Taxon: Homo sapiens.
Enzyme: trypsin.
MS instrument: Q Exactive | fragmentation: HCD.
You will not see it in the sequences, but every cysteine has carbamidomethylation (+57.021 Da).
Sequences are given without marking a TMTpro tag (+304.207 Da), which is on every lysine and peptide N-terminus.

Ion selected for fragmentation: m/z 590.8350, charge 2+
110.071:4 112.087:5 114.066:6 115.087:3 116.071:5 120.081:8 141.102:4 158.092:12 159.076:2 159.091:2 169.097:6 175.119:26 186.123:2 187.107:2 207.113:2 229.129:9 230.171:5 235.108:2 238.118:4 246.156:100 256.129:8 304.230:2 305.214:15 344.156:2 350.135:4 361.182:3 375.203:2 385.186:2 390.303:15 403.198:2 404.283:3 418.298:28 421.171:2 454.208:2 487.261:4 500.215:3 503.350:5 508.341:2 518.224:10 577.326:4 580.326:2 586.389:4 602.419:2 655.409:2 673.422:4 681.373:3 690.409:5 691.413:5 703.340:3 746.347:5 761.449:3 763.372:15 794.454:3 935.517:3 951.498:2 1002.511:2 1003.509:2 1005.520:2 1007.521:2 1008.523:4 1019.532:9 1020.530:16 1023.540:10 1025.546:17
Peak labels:
175.12 → y1
246.16 → y2
361.18 → y3
763.37 → y7
418.30 → b1
586.39 → b3
673.42 → b4
935.52 → b6
158.09 → y1-17
229.13 → y2-17
344.16 → y3-17
746.35 → y7-17
655.41 → b4-18
390.30 → a1
141.10 → internal-PA-28
159.08 → internal-AS
169.10 → internal-PA
207.11 → internal-SF-28
235.11 → internal-SF
238.12 → internal-PAS-18
256.13 → internal-PAS
350.14 → internal-SFD
403.20 → internal-PASF
421.17 → internal-ASFD
518.22 → internal-PASFD
112.09 → immonium R-17
120.08 → immonium F
305.21 → whole tag
First choice: LPASFDAR
Posterior probability: 99%
PTMs: only the fixed ones | Formula: C47[13C]7H86N12[15N]2O15 | Calculated mass: 1179.6573 Da | Error: -1.5 ppm | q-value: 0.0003 | Protein match: Cathepsin B (CTSB, P07858) | Taxon: Homo sapiens | Observed mass: 1179.655 Da | Order not shown by the fragments: P2-A3